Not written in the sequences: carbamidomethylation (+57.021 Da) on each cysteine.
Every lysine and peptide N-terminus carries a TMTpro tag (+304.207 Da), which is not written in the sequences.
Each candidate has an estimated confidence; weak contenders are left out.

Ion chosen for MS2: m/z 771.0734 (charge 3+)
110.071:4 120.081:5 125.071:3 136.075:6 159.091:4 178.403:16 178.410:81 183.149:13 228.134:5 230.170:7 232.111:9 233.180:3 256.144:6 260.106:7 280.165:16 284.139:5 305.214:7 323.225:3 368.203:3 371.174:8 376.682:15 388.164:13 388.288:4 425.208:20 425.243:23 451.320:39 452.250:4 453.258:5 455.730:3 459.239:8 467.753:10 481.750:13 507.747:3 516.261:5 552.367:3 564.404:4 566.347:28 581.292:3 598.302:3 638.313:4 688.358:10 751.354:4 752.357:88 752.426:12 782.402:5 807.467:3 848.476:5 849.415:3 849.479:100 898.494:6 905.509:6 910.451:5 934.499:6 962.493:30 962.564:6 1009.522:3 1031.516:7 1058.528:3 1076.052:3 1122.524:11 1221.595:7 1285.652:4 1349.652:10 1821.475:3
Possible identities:
- M(+15.99)EGNPICVQIPWDK, probability 99%
Chemical formula: C90[13C]14H165N21[15N]4O29S2 | Monoisotopic mass: 2310.1998 Da | Precursor error: -0.6 ppm | Matched intensity: 61% | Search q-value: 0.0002 | Protein match: Cryptochrome-1 (CRY1, Q16526) | Residues whose order the peaks leave open: none
Annotated peaks: 451.320 (y1) | 566.347 (y2) | 752.426 (y3) | 849.479 (y4) | 425.243 (y4 2+) | 962.564 (y5) | 452.250 (b1) | 581.292 (b2) | 638.313 (b3) | 752.357 (b4) | 849.415 (b5) | 962.493 (b6) | 1122.524 (b7) | 1221.595 (b8) | 1349.652 (b9) | 368.203 (y3-NH3 2+) | 688.358 (b4-CH4SO) | 898.494 (b6-CH4SO) | 1058.528 (b7-CH4SO) | 1285.652 (b9-CH4SO) | 934.499 (a6) | 228.134 (internal VQ) | 232.111 (internal CV-CO) | 256.144 (internal PW-CO) | 260.106 (internal CV) | 284.139 (internal PW) | 371.174 (internal PIC) | 388.164 (internal CVQ) | 598.302 (internal PICVQ) | 159.091 (Imm-W) | 305.214 (intact tag)

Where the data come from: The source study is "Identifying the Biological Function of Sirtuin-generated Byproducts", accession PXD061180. The sample under study is from Homo sapiens. Sample conditions: strain: HCT116; material: cell lysate; extract: soluble fraction after 48-58 °C heat gradient; multiplexed treatments: water control, O-acetyl-ADP-ribose, ADP-ribose, nicotinamide, NAD, AMP (1 mM each). Proteolysis: trypsin. Fragmentation was carried out by HCD, with Orbitrap Fusion Lumos as the instrument.